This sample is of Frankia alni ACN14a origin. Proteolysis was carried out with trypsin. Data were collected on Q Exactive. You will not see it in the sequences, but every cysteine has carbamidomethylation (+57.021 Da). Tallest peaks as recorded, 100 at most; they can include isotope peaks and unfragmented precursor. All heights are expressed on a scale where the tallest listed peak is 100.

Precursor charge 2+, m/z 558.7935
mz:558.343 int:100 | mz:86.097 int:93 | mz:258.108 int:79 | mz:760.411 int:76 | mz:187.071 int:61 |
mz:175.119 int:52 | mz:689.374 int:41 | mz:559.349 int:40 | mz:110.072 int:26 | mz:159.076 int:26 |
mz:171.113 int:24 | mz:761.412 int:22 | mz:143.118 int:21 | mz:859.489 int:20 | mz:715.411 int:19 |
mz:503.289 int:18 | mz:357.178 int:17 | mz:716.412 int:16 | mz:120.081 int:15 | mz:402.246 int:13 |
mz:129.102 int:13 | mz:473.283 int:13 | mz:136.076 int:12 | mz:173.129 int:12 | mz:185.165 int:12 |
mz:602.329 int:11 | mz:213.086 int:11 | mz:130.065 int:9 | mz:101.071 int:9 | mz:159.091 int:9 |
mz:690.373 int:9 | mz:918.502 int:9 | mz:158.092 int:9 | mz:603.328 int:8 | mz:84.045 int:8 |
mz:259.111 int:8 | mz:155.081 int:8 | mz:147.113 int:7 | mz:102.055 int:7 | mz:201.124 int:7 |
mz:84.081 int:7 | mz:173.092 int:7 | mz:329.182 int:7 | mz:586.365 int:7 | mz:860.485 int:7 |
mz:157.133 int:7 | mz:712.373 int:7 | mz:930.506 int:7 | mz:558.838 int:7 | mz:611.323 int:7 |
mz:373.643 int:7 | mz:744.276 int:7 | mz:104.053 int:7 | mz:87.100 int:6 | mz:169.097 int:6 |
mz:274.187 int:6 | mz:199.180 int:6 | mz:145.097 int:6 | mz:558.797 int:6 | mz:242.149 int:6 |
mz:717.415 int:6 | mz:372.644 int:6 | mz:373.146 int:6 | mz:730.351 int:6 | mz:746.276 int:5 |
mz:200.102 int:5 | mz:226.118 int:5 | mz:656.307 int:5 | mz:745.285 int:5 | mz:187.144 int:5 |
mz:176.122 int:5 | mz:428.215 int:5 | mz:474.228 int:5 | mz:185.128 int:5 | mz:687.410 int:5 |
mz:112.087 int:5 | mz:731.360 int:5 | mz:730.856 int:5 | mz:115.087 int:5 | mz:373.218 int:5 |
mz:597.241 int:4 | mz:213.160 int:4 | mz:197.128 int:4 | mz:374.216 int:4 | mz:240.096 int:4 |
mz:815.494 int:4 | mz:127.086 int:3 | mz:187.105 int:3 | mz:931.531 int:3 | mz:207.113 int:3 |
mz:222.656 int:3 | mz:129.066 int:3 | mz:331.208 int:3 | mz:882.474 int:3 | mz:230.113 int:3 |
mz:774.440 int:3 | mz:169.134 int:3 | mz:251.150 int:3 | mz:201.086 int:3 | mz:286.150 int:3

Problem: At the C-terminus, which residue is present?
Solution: That is arginine (R).

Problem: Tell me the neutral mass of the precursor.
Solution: 1115.572 Da, i.e. (m/z − 1.00728) × 2.

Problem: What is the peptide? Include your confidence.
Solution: DAAVAWTAGVR
Certainty: 99%
Alternatives: none found

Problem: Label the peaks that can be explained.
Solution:
258.108  b(3)
760.411  y(7)
187.071  b(2)
175.119  y(1)
689.374  y(6)
159.076  a(2)
171.113  internal AV
761.412  y(7) isotope
143.118  internal AV-CO
503.289  y(5)
357.178  b(4)
402.246  y(4)
101.071  internal AG-CO
159.091  imm. W
690.373  y(6) isotope
158.092  y(1)-NH3
259.111  b(3) isotope
155.081  internal TA-H2O
173.092  internal TA
329.182  a(4)
930.506  y(9)
274.187  y(2)
145.097  internal TA-CO
558.797  prec++
242.149  internal AAV
176.122  y(1) isotope
428.215  b(5)
112.087  imm. R-NH3
240.096  b(3)-H2O
129.066  internal AG
331.208  y(3)
230.113  a(3)
Probable second peptide in the scan: HLCADM[Oxidation]LVLVEQAR, 3+, precursor 557.62. Ions: b(2) 251.150, y(3) 374.216, b(5) 597.241, y(5) 602.329, y(6) 715.411, b(6) 744.276